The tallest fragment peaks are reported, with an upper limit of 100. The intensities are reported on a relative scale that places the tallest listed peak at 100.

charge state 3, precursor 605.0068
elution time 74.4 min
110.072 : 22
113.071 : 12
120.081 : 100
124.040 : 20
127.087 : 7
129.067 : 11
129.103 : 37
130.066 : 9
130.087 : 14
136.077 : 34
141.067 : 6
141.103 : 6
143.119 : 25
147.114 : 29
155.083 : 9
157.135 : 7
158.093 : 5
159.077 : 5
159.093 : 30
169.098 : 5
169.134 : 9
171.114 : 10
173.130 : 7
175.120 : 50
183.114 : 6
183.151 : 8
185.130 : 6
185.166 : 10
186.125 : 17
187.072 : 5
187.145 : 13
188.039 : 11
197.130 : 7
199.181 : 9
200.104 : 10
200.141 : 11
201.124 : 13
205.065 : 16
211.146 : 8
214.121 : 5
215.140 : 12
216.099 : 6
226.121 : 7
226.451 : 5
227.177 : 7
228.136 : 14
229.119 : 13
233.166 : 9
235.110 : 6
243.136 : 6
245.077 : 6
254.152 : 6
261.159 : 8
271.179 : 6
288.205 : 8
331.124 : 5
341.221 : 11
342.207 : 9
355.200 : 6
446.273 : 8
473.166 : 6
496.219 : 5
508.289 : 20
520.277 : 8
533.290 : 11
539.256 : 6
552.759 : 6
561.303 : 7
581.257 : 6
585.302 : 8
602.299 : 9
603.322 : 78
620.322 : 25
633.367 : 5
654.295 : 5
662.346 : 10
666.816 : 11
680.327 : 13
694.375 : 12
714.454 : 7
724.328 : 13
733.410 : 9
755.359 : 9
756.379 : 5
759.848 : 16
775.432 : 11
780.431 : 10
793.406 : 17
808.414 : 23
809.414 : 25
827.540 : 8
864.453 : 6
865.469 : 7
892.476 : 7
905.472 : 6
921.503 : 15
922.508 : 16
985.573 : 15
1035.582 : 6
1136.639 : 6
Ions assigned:
143.119  a2
158.093  y1-NH3
171.114  b2
175.120  y1
271.179  y2-NH3
288.205  y2
446.273  y4
561.303  y5
662.346  y6
775.432  y7
985.573  y9
First choice: GLLTDNTLPLLTDSALR, 0.90
PTMs: none | Formula: C79H137N21O27 | Bonds covered: 8 of 16 | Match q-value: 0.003 | Observed mass: 1811.999 Da | Order not shown by the fragments: G1-L2, L3-L8, P9-L10, S14-A15

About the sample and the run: The peptides come from proteins digested with trypsin. Fragmentation type: HCD.